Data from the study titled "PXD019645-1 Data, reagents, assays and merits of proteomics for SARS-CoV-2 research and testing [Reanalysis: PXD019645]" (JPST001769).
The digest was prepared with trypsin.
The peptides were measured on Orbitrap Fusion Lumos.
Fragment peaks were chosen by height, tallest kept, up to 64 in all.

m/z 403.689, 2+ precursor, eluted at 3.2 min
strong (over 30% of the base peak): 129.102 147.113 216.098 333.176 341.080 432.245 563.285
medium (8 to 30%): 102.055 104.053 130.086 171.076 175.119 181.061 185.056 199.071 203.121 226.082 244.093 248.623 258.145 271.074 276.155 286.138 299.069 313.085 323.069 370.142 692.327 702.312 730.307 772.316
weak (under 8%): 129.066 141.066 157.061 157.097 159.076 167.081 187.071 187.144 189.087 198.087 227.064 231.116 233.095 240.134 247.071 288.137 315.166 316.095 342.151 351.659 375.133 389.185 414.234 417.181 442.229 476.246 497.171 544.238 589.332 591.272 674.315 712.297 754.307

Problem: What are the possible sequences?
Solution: NEMVGEK
Reliability: 99%

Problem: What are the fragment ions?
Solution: imm. E 102.055, imm. M 104.053, y1-H2O 129.102, y1-NH3 130.086, y1 147.113, int. VG 157.097, int. GE-CO 159.076, int. GE 187.071, int. MV-CO 203.121, a2 216.098, b2-H2O 226.082, b2-NH3 227.064, int. MV 231.116, b2 244.093, y2-H2O 258.145, y2 276.155, int. VGE 286.138, int. MVG 288.137, y3-H2O 315.166, y3 333.176, b3 375.133, y4-H2O 414.234, int. EMVG 417.181, y4 432.245, y5 563.285, y6-H2O 674.315, y6 692.327

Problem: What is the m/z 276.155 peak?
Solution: m/z 276.155 represents y2, namely the last 2 residues (EK), charge 1+.